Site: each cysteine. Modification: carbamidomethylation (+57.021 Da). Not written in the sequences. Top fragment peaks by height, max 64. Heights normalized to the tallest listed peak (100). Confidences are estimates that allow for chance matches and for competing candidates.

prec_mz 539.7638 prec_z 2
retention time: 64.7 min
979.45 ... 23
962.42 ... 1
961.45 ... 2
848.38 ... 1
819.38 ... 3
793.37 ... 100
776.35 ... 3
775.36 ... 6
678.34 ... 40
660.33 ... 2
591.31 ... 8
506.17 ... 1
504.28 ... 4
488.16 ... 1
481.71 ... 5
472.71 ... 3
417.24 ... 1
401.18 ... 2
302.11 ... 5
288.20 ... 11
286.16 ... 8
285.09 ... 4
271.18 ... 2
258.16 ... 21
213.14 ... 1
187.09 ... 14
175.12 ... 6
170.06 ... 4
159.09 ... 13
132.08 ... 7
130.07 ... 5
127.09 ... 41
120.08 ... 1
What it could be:
  VWDSIEW[Oxidation]K (confidence 0.70)
  anything else (confidence 0.30)
Measured neutral mass: 1077.513 Da
Peak labels: 159.09 imm(W) | 258.16 a2 | 286.16 b2 | 302.11 internal WD | 401.18 b3 | 481.71 y7-NH3 2+ | 591.31 y4 | 660.33 y5-H2O | 678.34 y5 | 775.36 y6-H2O | 776.35 y6-NH3 | 793.37 y6 | 962.42 y7-NH3 | 979.45 y7

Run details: The sample comes from Saccharomyces cerevisiae. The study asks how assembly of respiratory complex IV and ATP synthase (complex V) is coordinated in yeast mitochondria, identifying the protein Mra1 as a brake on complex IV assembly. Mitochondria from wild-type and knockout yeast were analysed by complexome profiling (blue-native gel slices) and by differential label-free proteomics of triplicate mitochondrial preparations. Sample details: material: mitochondria. Proteolysis: trypsin. The instrument used was Orbitrap Exploris 480.